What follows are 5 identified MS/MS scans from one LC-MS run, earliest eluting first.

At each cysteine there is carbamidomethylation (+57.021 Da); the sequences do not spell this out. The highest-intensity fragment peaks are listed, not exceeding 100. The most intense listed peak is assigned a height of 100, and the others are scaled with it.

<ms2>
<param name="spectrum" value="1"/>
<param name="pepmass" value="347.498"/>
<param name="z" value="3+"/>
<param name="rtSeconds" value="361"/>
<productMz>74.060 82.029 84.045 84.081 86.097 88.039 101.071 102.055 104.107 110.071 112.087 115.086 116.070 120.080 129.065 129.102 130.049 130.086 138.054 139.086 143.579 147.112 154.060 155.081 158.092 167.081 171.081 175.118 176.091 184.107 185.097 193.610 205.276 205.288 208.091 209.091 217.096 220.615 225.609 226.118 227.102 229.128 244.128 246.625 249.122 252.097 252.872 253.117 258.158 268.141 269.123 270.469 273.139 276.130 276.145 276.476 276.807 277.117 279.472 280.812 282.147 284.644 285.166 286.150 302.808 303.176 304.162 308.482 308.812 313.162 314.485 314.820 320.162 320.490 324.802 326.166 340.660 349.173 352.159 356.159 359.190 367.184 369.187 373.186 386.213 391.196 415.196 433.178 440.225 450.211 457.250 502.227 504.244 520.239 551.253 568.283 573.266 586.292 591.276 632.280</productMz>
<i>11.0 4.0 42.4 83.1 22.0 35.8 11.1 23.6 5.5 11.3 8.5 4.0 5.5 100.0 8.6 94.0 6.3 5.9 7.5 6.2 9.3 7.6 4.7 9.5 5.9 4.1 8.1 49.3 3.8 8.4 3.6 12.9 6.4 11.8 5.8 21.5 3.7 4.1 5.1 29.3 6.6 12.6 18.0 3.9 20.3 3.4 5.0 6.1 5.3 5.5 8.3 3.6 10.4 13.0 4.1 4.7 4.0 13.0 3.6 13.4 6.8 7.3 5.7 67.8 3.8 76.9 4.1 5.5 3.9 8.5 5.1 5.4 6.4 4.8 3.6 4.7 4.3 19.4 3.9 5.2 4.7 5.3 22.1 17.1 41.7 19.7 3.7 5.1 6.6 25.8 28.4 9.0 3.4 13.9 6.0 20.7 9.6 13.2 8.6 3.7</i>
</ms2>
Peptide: DKFEAM[+15.9949]QR (very strong)
Bond coverage: 6 of 7 | Residues the ladder does not order: D1-K2
Fragment ions: 84.045 = immonium E-H2O, 84.081 = immonium K-NH3, 88.039 = a(1), 101.071 = immonium Q, 102.055 = immonium E, 112.087 = immonium R-NH3, 120.080 = immonium F, 143.579 = y(2)-NH3++, 158.092 = y(1)-NH3, 175.118 = y(1), 193.610 = y(3)-CH4SO++, 217.096 = y(3)-NH3++, 225.609 = y(3)++, 226.118 = b(2)-H2O, 227.102 = b(2)-NH3, 244.128 = b(2), 285.166 = y(2)-H2O, 286.150 = y(2)-NH3, 303.176 = y(2), 326.166 = p-CH4SO+++, 373.186 = b(3)-H2O, 386.213 = y(3)-CH4SO, 391.196 = b(3), 450.211 = y(3), 457.250 = y(4)-CH4SO, 502.227 = b(4)-H2O, 520.239 = b(4), 573.266 = b(5)-H2O, 586.292 = y(5)-CH4SO, 591.276 = b(5), 632.280 = y(5)-H2O

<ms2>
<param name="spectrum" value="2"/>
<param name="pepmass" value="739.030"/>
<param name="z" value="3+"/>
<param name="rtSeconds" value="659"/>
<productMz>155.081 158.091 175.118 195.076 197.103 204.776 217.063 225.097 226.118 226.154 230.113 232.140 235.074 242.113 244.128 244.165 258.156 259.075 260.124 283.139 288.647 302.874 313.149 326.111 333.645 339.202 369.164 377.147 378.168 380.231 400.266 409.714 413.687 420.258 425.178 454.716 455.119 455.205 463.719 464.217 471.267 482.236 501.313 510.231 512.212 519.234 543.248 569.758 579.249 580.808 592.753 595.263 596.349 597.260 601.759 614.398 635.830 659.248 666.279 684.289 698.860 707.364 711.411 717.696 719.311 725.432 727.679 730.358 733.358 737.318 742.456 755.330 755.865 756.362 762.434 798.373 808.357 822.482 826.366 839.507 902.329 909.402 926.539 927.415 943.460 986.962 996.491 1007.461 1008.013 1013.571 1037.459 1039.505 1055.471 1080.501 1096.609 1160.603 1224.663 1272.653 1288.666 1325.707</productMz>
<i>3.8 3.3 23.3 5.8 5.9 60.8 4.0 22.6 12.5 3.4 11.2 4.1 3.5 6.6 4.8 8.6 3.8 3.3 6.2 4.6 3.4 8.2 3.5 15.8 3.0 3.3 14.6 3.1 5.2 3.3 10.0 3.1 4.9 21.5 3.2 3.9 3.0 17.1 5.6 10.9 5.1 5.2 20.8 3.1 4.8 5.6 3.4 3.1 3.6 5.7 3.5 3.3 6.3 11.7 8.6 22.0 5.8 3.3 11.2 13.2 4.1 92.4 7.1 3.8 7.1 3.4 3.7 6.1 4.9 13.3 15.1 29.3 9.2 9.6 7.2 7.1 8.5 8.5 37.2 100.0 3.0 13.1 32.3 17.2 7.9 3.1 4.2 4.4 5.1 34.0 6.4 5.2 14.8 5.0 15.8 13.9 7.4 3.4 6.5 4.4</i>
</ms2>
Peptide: HSGSLDSAATQM[+15.9949]SSPQLTRPK (very strong)
Bond coverage: 17 of 20 | Residues the ladder does not order: G3-L5, P20-K21
Fragment ions: 197.103 = a(2), 217.063 = int(M[+15.9949]S-H2O), 225.097 = b(2), 226.118 = int(PQ), 226.154 = y(2)-H2O, 230.113 = int(TQ), 235.074 = int(M[+15.9949]S), 244.128 = int(AAT), 244.165 = y(2), 258.156 = int(TR), 313.149 = int(SPQ), 333.645 = b(7)-H2O++, 339.202 = int(PQL), 369.164 = b(8)-H2O++, 377.147 = int(TQM[+15.9949]), 378.168 = b(8)++, 400.266 = y(3), 413.687 = b(9)++, 420.258 = y(7)++, 455.205 = b(10)-H2O++, 482.236 = b(5), 501.313 = y(4), 519.234 = b(11)-H2O++, 579.249 = b(6)-H2O, 580.808 = y(10)++, 592.753 = b(12)-H2O++, 596.349 = int(PQLTR), 597.260 = b(6), 601.759 = b(12)++, 614.398 = y(5), 635.830 = y(11)-H2O++, 666.279 = b(7)-H2O, 684.289 = b(7), 717.696 = p-CH4SO+++, 725.432 = y(6)-NH3, 733.358 = p-NH3+++, 737.318 = b(15)++, 742.456 = y(6), 755.330 = b(8), 798.373 = a(9), 808.357 = b(9)-H2O, 822.482 = y(7)-NH3, 826.366 = b(9), 839.507 = y(7), 909.402 = b(10)-H2O, 926.539 = y(8), 927.415 = b(10), 1013.571 = y(9), 1037.459 = b(11)-H2O, 1039.505 = y(20)++, 1055.471 = b(11), 1096.609 = y(10)-CH4SO, 1160.603 = y(10), 1224.663 = y(11)-CH4SO, 1288.666 = y(11), 1325.707 = y(12)-CH4SO

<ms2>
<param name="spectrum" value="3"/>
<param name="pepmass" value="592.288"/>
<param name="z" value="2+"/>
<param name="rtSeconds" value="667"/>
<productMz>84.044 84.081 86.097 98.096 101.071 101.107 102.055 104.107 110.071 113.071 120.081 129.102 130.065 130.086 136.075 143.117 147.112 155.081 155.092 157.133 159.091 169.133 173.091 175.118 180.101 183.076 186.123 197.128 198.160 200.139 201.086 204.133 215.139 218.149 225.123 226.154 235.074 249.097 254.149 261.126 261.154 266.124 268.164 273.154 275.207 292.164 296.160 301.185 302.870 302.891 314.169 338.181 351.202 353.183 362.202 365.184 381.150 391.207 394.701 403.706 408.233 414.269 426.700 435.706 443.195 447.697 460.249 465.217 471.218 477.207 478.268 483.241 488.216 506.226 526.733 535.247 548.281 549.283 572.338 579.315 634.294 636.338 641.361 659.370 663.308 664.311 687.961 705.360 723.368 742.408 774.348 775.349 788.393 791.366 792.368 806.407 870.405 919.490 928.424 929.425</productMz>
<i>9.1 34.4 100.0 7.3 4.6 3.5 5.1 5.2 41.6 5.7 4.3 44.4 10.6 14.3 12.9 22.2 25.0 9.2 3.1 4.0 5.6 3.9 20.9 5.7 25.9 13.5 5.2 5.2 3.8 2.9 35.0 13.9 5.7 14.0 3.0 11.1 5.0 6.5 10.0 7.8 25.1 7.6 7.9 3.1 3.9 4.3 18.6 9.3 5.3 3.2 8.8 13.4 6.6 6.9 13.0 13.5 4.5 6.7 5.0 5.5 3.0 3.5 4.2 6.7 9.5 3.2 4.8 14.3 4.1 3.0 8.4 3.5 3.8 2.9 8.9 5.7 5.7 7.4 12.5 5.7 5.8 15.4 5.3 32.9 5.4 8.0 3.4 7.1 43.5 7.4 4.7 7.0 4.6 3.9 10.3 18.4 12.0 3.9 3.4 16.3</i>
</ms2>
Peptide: EALM[+15.9949]SGTLM[+15.9949]AK (very strong)
Bond coverage: 9 of 10 | Residues the ladder does not order: E1-A2
Fragment ions: 84.044 = immonium E-H2O, 84.081 = immonium K-NH3, 86.097 = immonium L/I, 101.107 = immonium K, 102.055 = a(1), 129.102 = y(1)-H2O, 130.086 = y(1)-NH3, 147.112 = y(1), 173.091 = a(2), 183.076 = b(2)-H2O, 200.139 = y(2)-H2O, 201.086 = b(2), 218.149 = y(2), 296.160 = b(3)-H2O, 301.185 = y(3)-CH4SO, 314.169 = b(3), 353.183 = y(7)-H2O++, 365.184 = y(3), 403.706 = y(8)-CH4SO++, 414.269 = y(4)-CH4SO, 426.700 = y(8)-H2O++, 435.706 = y(8)++, 443.195 = b(4)-H2O, 478.268 = y(4), 483.241 = y(9)-H2O++, 572.338 = y(6)-CH4SO, 579.315 = y(5), 636.338 = y(6), 659.370 = y(7)-CH4SO, 705.360 = y(7)-H2O, 723.368 = y(7), 806.407 = y(8)-CH4SO, 870.405 = y(8), 919.490 = y(9)-CH4SO

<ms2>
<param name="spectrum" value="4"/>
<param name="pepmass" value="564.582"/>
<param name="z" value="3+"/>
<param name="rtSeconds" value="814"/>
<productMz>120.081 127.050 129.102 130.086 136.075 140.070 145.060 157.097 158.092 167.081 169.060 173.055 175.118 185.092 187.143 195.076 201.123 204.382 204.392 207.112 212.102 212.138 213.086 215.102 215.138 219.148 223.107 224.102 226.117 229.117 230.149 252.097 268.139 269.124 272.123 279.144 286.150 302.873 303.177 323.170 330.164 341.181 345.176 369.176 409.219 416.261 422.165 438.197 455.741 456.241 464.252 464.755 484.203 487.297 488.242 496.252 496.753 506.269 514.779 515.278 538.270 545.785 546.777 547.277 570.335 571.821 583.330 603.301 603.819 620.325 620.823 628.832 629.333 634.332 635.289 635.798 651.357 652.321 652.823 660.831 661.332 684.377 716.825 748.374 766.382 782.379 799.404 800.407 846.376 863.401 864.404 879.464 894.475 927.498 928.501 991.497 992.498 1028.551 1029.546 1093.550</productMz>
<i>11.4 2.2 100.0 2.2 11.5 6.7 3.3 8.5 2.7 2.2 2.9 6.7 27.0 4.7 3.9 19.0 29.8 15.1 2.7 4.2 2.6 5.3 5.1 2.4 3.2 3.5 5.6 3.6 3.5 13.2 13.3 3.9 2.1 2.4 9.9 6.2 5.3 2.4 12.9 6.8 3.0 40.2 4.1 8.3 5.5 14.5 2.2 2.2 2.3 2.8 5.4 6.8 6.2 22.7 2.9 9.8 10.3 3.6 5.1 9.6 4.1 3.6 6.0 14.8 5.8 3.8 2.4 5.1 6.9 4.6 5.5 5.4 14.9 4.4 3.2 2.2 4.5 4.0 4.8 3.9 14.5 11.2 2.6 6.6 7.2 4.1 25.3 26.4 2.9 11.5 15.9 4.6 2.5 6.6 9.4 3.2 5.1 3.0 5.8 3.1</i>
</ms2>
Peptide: DGSYDM[+15.9949]QIDNKSFR (strong)
Bond coverage: 8 of 13 | Residues the ladder does not order: D1-G2, D5-Q7, N10-K11, S12-F13
Fragment ions: 120.081 = immonium F, 136.075 = immonium Y, 145.060 = a(2), 158.092 = y(1)-NH3, 173.055 = b(2), 175.118 = y(1), 409.219 = y(3), 603.301 = y(10)-CH4SO++, 634.332 = y(5)-NH3, 635.289 = y(10)++, 651.357 = y(5), 716.825 = y(11)++, 748.374 = y(6)-H2O, 766.382 = y(6), 879.464 = y(7)

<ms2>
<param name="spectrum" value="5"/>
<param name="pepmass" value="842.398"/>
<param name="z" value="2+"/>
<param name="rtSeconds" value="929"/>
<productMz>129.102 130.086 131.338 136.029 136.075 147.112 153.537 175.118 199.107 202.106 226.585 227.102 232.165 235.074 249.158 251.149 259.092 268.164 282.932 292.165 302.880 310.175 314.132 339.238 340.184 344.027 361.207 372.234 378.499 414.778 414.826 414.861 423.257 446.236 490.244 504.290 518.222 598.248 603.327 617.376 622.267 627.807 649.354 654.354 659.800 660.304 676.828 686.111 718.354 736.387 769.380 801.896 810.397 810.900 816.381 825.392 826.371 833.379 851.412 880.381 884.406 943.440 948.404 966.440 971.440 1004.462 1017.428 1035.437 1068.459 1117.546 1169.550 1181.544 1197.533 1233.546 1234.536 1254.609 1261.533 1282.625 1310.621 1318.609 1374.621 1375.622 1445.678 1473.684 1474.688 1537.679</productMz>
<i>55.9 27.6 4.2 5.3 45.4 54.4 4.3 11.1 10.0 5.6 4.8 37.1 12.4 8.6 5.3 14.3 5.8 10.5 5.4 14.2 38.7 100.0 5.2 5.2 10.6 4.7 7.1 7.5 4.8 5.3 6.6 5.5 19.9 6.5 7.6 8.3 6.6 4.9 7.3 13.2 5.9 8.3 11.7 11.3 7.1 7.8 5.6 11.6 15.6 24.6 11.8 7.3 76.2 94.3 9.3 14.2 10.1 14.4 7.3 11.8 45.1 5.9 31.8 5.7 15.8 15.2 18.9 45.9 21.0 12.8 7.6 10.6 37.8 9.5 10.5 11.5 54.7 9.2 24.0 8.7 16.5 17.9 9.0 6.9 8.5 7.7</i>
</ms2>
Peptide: RSM[+15.9949]VLDDDSPEIYK (very strong)
Bond coverage: 9 of 13 | Residues the ladder does not order: R1-V4, P10-E11
Fragment ions: 129.102 = y(1)-H2O, 130.086 = y(1)-NH3, 136.075 = immonium Y, 147.112 = y(1), 292.165 = y(2)-H2O, 310.175 = y(2), 314.132 = int(SPE), 340.184 = int(PEI), 423.257 = y(3), 490.244 = b(4), 518.222 = b(9)++, 603.327 = b(5), 622.267 = b(11)-H2O++, 649.354 = y(5), 654.354 = b(6)-CH4SO, 718.354 = b(6), 736.387 = y(6), 769.380 = b(7)-CH4SO, 810.397 = p-CH4SO++, 810.900 = p-CH4SO++ isotope, 833.379 = b(7), 851.412 = y(7), 884.406 = b(8)-CH4SO, 948.404 = b(8), 966.440 = y(8), 971.440 = b(9)-CH4SO, 1017.428 = b(9)-H2O, 1035.437 = b(9), 1197.533 = b(11)-CH4SO, 1233.546 = a(11), 1261.533 = b(11), 1310.621 = b(12)-CH4SO, 1374.621 = b(12), 1375.622 = b(12) isotope, 1473.684 = b(13)-CH4SO, 1474.688 = b(13)-CH4SO isotope, 1537.679 = b(13)

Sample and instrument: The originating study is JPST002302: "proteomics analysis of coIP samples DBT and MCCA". The origin of the sample is Mus musculus. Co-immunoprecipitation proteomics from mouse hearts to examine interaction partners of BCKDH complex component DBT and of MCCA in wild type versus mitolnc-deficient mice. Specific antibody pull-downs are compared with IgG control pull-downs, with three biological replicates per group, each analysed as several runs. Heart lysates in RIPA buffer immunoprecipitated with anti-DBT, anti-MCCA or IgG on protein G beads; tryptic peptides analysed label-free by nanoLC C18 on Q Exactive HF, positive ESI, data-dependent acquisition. Experimental condition: genotype: wild type; treatment: anti-MCCA antibody pull-down. The peptides result from digestion with trypsin. Frag. method: HCD.